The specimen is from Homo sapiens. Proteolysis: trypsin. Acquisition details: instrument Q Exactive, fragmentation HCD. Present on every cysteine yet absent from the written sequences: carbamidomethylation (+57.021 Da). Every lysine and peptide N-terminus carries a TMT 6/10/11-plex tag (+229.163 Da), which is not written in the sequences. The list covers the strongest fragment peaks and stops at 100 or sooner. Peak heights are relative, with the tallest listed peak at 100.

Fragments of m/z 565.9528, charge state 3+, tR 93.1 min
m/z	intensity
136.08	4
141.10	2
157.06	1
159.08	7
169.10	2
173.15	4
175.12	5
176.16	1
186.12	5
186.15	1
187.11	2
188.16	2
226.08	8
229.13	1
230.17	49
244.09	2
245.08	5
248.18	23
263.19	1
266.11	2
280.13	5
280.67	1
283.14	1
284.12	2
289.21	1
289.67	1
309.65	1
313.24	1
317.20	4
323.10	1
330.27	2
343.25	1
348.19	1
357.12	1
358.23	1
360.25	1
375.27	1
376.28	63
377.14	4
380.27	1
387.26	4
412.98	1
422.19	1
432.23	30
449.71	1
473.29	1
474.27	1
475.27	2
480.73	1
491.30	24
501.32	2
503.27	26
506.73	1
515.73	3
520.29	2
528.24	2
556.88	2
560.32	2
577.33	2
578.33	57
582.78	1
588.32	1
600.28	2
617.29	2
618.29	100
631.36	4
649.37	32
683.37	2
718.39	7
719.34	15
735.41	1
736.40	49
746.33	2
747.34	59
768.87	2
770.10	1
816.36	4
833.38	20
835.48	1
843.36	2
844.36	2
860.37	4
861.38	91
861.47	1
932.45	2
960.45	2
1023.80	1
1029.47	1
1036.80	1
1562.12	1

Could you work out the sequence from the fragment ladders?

With m/z 565.9528 and charge 3+, the precursor has a neutral mass of 1694.837 Da.

The y ladder begins at 19.018 (water plus a proton) and is read from the C-terminus:
y1 376.28: +357.26 = K(+229.16)
y2 491.30: +115.02 = D
y3 578.33: +87.03 = S
y4 649.37: +71.04 = A
y5 736.40: +87.03 = S
y6 835.48: +99.08 = V
Subtract the last y ion from the whole peptide (MH+): 860.36 = a gap, not read here

b series, read from the N-terminus, beginning at a proton (1.007):
b1 317.20: +316.19 = S with the terminal +229.16
b2 432.23: +115.03 = D
b3 503.27: +71.04 = A
b4 618.29: +115.02 = D
b5 747.34: +129.05 = E
b6 861.38: +114.04 = N
b7 960.45: +99.07 = V

Calculated mass 1694.836 Da; matched peptide SDADENVSASDK.

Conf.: 0.99
Fragment matches: int. SA at 159.08 | int. VS-H2O at 169.10 | int. VS at 187.11 | int. EN-H2O at 226.08 | cleaved tag at 230.17 | int. EN at 244.09 | int. DE at 245.08 | y3-H2O 2+ at 280.67 | a1 at 289.21 | y3 2+ at 289.67 | b1 at 317.20 | y1 at 376.28 | b2 at 432.23 | y2-H2O at 473.29 | y2-NH3 at 474.27 | a3 at 475.27 | y2 at 491.30 | b3 at 503.27 | y3-H2O at 560.32 | y3 at 578.33 | b4-H2O at 600.28 | b4 at 618.29 | y4-H2O at 631.36 | y4 at 649.37 | y5-H2O at 718.39 | a5 at 719.34 | y5 at 736.40 | b5 at 747.34 | a6 at 833.38 | y6 at 835.48 | b6-H2O at 843.36 | b6-NH3 at 844.36 | b6 at 861.38 | a7 at 932.45 | b7 at 960.45 | b8-H2O at 1029.47